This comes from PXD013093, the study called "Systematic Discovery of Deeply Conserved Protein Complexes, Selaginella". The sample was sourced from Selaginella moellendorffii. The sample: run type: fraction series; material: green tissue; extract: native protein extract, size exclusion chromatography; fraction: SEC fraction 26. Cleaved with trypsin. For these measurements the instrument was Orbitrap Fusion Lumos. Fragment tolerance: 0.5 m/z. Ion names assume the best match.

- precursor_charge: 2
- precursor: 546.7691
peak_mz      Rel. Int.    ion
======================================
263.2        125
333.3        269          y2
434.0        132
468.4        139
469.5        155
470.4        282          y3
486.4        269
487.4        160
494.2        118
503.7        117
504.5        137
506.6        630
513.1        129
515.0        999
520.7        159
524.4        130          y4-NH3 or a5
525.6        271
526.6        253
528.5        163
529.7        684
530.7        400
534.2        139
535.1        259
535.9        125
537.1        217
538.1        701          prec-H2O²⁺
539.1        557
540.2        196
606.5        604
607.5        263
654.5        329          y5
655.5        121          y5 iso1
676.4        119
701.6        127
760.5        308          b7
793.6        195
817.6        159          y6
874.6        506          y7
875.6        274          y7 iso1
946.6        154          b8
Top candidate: M(ox)AGYLAHWK
Conf.: 0.99
Calculated mass: 1091.5222 Da | Matched intensity: 29% | From protein: Citrate synthase (SELMODRAFT_266549, D8QQT3) | Location: 436-444